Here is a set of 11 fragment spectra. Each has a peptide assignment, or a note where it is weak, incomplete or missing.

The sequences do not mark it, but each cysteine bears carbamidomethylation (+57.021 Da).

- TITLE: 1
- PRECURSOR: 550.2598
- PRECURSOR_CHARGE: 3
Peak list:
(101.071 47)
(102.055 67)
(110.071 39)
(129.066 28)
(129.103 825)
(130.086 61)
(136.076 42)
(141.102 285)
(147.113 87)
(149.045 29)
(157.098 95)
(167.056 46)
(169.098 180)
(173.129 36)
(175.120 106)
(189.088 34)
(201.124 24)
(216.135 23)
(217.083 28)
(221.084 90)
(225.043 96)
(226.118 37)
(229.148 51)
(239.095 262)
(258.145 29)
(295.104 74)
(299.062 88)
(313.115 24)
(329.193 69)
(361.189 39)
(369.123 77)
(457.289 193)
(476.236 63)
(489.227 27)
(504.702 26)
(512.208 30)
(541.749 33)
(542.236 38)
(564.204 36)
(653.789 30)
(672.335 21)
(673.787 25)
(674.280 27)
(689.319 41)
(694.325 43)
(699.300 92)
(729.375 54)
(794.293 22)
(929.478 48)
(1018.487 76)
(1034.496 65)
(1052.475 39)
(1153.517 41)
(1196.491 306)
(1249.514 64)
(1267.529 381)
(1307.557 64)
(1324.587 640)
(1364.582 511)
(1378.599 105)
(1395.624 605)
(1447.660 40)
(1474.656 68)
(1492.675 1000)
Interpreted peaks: Imm-Q = 101.071, AG internal = 129.066, a2 = 129.103, y1-NH3 = 130.086, PA-CO internal = 141.102, y1 = 147.113, b2 = 157.098, PA internal = 169.098, DT-CO internal = 189.088, DT internal = 217.083, QP internal = 226.118, y4^2+ = 229.148, y4 = 457.289, y9^2+ = 476.236, y13-H2O^2+ = 653.789, y11 = 1153.517, y13-NH3 = 1307.557, y13 = 1324.587, y14-NH3 = 1378.599, y14 = 1395.624, y15-H2O = 1474.656, y15 = 1492.675
Proposed peptides: {"GVPAGNSDTEGGQPGRK, carrying a sodium ion in place of a proton (+21.982 Da) at an undetermined site": "tentative"}

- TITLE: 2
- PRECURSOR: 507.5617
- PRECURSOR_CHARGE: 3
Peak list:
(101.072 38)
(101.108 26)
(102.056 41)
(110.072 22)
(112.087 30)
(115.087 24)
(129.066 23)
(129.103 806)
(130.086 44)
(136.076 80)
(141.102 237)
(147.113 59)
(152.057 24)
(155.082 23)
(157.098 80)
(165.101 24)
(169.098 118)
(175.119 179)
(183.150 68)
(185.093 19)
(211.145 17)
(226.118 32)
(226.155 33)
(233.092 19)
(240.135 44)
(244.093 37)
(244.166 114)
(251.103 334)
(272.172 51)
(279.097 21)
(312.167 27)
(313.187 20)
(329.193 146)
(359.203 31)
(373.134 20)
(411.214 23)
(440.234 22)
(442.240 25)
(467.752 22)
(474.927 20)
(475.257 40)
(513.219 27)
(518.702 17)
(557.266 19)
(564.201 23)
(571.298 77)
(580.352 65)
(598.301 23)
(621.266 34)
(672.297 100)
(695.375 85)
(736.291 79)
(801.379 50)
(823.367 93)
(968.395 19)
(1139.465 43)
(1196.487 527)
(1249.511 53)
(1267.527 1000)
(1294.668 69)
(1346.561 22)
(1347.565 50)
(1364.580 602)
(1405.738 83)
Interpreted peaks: Imm-Q = 101.072, Imm-R-NH3 = 112.087, AG internal = 129.066, a2 = 129.103, PA-CO internal = 141.102, PG internal = 155.082, b2 = 157.098, y3^2+ = 165.101, PA internal = 169.098, y1 = 175.119, QP internal = 226.118, a3 = 226.155, y3-NH3 = 312.167, y3 = 329.193, y10^2+ = 513.219, y6 = 571.298, y8 = 823.367, y11 = 1139.465, y12 = 1196.487, y13-H2O = 1249.511, y13 = 1267.527, b15 = 1346.561, y14-NH3 = 1347.565, y14 = 1364.580
Proposed peptides: {"GVPAGNSDTEGGQPGR and a sodium ion in place of a proton (+21.982 Da), position not fixed by the fragments": "fairly confident"}
Protein match: Apoptotic chromatin condensation inducer in the nucleus (ACIN1, Q9UKV3)

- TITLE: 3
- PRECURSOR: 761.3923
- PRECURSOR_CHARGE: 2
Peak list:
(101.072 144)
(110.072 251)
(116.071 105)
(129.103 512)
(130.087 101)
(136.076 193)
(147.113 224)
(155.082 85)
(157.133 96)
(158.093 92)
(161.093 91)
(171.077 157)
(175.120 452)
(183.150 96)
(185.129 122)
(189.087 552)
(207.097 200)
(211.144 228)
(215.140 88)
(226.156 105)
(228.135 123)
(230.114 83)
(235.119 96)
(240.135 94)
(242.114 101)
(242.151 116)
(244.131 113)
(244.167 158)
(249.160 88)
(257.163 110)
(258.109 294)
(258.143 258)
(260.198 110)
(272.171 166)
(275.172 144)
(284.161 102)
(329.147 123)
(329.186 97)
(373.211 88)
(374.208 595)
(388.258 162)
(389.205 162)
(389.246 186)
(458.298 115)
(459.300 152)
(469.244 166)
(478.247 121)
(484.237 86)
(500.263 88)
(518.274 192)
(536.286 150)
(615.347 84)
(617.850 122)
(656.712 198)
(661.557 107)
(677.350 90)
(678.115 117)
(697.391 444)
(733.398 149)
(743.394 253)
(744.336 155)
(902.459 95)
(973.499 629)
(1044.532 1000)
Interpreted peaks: y2-H2O = 189.087, y2 = 207.097, IAST internal = 373.211, y5 = 478.247, b7 = 677.350, b10 = 902.459, b11 = 973.499, b12 = 1044.532
Proposed peptides: {"KSVSTSSPAGAAIASTS": "tentative"}

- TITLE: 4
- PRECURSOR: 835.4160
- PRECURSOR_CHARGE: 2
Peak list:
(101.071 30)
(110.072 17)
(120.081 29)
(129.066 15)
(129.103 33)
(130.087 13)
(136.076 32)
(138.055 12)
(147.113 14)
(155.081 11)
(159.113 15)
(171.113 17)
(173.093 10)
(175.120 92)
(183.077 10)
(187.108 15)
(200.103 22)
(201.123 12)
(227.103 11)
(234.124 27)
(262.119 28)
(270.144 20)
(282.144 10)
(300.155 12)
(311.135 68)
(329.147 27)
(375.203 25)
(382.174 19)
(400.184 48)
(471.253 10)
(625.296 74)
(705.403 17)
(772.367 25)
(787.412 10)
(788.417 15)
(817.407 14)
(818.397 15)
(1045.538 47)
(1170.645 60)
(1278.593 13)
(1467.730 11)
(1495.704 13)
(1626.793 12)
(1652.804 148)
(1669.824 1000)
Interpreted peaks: Imm-Q = 101.071, Imm-F = 120.081, y1 = 175.120, a2 = 234.124, b2 = 262.119, b3 = 375.203, b5 = 625.296, y10 = 1045.538, a14 = 1467.730, b14 = 1495.704, p = 1669.824
Proposed peptides: {"NFILDQTNVSAAAQR plus a sodium ion in place of a proton (+21.982 Da), site not determined": "doubtful"}

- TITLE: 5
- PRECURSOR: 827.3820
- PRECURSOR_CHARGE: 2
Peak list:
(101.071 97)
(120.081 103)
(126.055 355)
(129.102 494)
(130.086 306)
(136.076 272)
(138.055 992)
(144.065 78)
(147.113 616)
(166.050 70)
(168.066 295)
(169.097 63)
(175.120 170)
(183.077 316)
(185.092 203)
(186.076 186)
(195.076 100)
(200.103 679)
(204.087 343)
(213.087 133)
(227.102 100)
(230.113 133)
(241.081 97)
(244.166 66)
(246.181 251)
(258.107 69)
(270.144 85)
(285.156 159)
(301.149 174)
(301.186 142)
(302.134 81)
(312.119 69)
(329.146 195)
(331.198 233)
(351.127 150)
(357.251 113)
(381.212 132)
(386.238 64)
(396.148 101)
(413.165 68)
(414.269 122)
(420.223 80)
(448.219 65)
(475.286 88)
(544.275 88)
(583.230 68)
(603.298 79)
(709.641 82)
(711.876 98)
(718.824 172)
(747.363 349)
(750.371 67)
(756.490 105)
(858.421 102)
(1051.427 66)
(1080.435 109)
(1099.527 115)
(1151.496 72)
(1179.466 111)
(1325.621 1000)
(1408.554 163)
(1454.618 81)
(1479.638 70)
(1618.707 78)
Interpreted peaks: Imm-Q = 101.071, y1-H2O = 129.102, y1-NH3 = 130.086, y1 = 147.113, b2-NH3 = 183.077, b2 = 200.103, y2 = 246.181, a3 = 301.149, b3-NH3 = 312.119, b3 = 329.146, y4 = 475.286, y13-H2O^2+ = 718.824, y10 = 1099.527, b11 = 1179.466, y12 = 1325.621
Proposed peptides: {"AQEPESGLSEETQVK, carrying a sodium ion in place of a proton (+21.982 Da) at an undetermined site": "tentative"}

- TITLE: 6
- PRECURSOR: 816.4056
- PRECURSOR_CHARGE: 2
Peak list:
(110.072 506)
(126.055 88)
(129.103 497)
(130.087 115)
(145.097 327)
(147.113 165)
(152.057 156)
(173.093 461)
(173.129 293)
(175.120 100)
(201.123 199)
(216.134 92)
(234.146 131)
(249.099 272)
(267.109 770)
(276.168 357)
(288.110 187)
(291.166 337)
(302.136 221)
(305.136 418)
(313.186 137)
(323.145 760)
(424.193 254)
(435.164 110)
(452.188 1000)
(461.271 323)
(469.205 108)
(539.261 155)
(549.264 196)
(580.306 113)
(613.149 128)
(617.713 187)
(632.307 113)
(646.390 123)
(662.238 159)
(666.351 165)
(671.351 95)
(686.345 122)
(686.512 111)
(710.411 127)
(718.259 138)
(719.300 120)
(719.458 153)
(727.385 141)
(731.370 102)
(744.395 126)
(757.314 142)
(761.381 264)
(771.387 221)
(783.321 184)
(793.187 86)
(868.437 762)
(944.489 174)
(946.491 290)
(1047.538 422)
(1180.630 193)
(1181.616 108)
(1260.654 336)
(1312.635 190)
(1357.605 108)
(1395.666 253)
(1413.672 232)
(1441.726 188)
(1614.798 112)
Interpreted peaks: Imm-H = 110.072, y2-H2O = 201.123, b3-H2O = 305.136, PSK internal = 313.186, b3 = 323.145, a4 = 424.193, b4-NH3 = 435.164, b4 = 452.188, PPPAGE internal = 549.264, y8 = 771.387, y9 = 868.437, y12 = 1180.630, b13 = 1312.635, b14-H2O = 1395.666, b14 = 1413.672
Proposed peptides: {"GQHEPSKPPPAGETVT": "fairly confident"}
Protein match: Coiled-coil domain-containing protein 86 (CCDC86, Q9H6F5)

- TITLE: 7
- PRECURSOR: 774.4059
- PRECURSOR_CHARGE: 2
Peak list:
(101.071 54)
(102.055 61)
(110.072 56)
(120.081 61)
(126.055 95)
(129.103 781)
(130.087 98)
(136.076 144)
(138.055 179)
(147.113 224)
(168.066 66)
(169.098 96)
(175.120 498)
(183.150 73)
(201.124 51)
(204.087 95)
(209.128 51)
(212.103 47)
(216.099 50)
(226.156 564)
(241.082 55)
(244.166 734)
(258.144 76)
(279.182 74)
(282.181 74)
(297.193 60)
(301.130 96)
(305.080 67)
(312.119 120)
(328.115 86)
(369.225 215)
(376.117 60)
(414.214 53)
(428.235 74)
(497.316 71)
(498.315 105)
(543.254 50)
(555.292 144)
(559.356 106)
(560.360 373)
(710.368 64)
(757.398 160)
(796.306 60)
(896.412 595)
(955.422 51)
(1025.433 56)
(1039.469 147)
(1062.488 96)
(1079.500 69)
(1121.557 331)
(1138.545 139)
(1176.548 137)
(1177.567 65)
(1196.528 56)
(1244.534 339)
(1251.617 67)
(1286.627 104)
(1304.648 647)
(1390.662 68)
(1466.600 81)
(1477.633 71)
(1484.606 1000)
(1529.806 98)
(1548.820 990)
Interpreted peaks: Imm-Q = 101.071, y1-H2O = 129.103, y1-NH3 = 130.087, y1 = 147.113, b2-NH3 = 209.128, b2 = 226.156, y2 = 244.166, b3-H2O = 279.182, PAL internal = 282.181, b3 = 297.193, y10 = 1039.469, y11 = 1138.545, y12 = 1251.617, b13-H2O = 1286.627, b13 = 1304.648
Proposed peptides: {"KPALVSTVEGGQDPK with a sodium ion in place of a proton (+21.982 Da); the site is not settled": "fairly confident"}
Protein match: Protein RRP5 homolog (PDCD11, Q14690)

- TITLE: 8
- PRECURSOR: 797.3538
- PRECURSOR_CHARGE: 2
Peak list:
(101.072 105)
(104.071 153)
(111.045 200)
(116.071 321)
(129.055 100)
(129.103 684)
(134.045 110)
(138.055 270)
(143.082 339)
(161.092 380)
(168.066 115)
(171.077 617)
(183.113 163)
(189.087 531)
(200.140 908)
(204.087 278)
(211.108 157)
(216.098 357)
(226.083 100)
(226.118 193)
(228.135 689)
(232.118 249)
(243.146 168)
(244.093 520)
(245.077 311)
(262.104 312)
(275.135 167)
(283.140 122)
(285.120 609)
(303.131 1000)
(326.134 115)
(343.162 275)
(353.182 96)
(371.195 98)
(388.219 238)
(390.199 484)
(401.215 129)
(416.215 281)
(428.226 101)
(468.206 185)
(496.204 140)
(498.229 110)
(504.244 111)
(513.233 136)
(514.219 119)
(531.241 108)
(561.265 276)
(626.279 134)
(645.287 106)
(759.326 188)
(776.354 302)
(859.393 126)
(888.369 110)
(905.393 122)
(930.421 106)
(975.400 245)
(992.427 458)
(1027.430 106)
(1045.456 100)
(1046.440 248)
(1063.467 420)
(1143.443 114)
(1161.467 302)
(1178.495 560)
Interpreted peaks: Imm-Q = 101.072, y1 = 134.045, a2 = 161.092, b2-H2O = 171.077, b2 = 189.087, NL-CO internal = 200.140, TN internal = 216.098, NL internal = 228.135, NK internal = 243.146, y2-H2O = 244.093, y2-NH3 = 245.077, y2 = 262.104, a3 = 275.135, b3-H2O = 285.120, b3 = 303.131, NLD internal = 343.162, a4 = 388.219, y3 = 390.199, TGNK internal = 401.215, b4 = 416.215, GNKQ internal = 428.226, y4 = 504.244, b5-H2O = 513.233, b5-NH3 = 514.219, b5 = 531.241, y5 = 561.265, y6-NH3 = 645.287, y7-NH3 = 759.326, y7 = 776.354, y8-NH3 = 888.369, y8 = 905.393, y9-NH3 = 975.400, y9 = 992.427, y10-H2O = 1045.456, y10-NH3 = 1046.440, y10 = 1063.467, y11-NH3 = 1161.467, y11 = 1178.495
Proposed peptides: {"STNLDASENTGNKQD": "confident"}
Protein match: Protein ELYS (AHCTF1, Q8WYP5)

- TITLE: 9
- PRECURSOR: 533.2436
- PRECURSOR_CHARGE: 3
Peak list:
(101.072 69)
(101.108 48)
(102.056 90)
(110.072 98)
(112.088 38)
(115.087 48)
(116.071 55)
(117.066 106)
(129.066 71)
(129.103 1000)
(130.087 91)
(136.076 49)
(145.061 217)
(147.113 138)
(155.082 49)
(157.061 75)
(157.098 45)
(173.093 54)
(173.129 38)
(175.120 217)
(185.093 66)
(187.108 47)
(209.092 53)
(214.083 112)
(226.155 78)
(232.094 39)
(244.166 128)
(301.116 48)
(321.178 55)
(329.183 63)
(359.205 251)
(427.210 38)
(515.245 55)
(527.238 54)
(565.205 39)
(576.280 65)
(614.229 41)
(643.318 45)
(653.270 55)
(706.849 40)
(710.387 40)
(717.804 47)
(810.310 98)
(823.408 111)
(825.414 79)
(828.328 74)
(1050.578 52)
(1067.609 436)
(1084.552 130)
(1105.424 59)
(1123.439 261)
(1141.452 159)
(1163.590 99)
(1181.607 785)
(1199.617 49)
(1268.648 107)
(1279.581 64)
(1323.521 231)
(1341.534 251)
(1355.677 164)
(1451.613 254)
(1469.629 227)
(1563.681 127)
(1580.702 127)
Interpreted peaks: a1 = 101.108, Imm-E = 102.056, b2^2+ = 129.103, y1-NH3 = 130.087, y1 = 147.113, y3-H2O^2+ = 157.098, y2-H2O = 226.155, y2 = 244.166, KAE internal = 329.183, p-H2O^3+ = 527.238, y5 = 576.280, b13-NH3^2+ = 717.804, y7-H2O = 810.310, y7 = 828.328, y10-H2O = 1123.439, y10 = 1141.452, y12-H2O = 1323.521, y12 = 1341.534, b13 = 1451.613, y13 = 1469.629
Proposed peptides: {"KKAEPSEVDMNSPK + a calcium ion in place of two protons (+37.947 Da) (site open)": "fairly confident"}
Protein match: Nucleolar RNA helicase 2 (DDX21, Q9NR30)

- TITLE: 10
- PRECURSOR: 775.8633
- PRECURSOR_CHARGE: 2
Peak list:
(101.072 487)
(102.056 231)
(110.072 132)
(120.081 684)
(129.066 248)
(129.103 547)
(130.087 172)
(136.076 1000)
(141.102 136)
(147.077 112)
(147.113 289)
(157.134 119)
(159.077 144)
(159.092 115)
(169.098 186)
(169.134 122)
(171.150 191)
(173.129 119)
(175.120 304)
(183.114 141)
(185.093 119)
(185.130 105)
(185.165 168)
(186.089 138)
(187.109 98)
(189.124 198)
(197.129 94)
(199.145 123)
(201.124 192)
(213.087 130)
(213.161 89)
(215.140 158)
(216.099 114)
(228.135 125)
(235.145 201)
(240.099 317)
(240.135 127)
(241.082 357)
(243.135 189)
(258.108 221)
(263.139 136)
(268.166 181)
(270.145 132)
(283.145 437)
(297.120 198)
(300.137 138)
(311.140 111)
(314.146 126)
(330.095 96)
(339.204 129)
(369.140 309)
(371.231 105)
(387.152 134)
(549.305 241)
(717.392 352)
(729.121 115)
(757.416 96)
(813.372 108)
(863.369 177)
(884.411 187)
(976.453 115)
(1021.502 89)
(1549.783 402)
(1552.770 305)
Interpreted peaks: a1 = 101.072, Imm-E = 102.056, Imm-Y = 136.076, b2 = 186.089, y2 = 189.124, b3-NH3 = 297.120, b3 = 314.146, b8 = 863.369, b9 = 976.453
Proposed peptides: {"QGQYSPMAIEEQVA": "doubtful"}

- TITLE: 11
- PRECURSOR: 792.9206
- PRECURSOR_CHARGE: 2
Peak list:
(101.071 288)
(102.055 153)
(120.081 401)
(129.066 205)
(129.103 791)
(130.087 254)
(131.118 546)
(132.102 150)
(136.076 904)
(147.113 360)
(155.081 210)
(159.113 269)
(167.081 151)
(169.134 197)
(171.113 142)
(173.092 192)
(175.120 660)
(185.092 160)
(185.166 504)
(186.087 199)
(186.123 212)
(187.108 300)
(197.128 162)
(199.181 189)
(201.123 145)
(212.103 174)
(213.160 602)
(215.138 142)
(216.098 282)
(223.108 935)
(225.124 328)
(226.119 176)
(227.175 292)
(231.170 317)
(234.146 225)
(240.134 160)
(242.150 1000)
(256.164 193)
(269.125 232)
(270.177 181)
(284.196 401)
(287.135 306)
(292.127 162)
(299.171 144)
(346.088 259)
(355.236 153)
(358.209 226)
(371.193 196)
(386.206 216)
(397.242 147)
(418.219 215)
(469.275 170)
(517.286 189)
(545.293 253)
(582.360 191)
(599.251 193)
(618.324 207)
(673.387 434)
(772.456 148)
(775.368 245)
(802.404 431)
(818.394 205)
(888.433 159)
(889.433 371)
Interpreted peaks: Imm-Q = 101.071, y1 = 132.102, a2 = 185.166, b2 = 213.160, y2 = 231.170, b3 = 284.196, b4 = 355.236, b6 = 469.275, b7 = 582.360, y10 = 818.394
Proposed peptides: {"VLAAGGLGQGGGGGQSSVL": "fairly confident"}
Protein match: Zinc finger CCCH domain-containing protein 4 (ZC3H4, Q9UPT8)

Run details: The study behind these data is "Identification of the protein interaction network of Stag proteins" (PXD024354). Derived from Homo sapiens. Digest: trypsin. Spectrometer: Q Exactive. Processing: isotope clusters collapsed and converted to charge 1; other peaks left as measured.